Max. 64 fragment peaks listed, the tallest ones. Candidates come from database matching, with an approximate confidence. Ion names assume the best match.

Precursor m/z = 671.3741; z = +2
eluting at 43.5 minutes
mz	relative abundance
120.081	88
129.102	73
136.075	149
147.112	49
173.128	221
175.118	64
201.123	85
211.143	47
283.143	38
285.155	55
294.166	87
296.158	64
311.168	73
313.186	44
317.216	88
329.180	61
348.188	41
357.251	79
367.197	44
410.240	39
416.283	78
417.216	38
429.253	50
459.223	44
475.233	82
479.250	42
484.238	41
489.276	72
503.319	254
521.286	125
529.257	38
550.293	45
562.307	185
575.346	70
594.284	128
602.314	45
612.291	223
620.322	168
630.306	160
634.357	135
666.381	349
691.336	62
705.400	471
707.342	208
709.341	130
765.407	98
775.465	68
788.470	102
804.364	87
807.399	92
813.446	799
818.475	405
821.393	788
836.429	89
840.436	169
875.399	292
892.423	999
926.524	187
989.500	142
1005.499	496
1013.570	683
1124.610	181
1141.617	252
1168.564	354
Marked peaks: 147.112 [y1+]; 317.216 [y3+]; 416.283 [y4+]; 503.319 [y5+]; 666.381 [y6+]; 813.446 [y7+]; 926.524 [y8+]; 1013.570 [y9+]; 1141.617 [y10+]; 201.123 [b2+]; 329.180 [b3+]; 129.102 [y1-H2O+]; 1124.610 [y10-NH3+]; 562.307 [y10-H2O++]; 311.168 [b3-H2O+]; 173.128 [a2+]; 348.188 [internal-SIF]; 120.081 [Imm-F]; 136.075 [Imm-Y]
Candidate sequences:
* TVQSIFYSVGLK (confident)
Modified residues: none; Bonds covered: 9 of 11; Source protein: Uncharacterized protein (PPAR00522_LOCUS2474, A0A7S0YAP9); Stretches of unproven order: T1-V2, G10-L11

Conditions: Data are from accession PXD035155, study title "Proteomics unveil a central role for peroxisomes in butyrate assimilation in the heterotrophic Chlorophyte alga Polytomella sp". The sample comes from Polytomella sp. SAG 198.80. Conditions of this sample: strain: SAG 198.80; material: cells; medium: HBP medium with butyrate (1 gC/L); time: exponential growth phase. Protease for the digest: trypsin. Instrument | Q Exactive HF.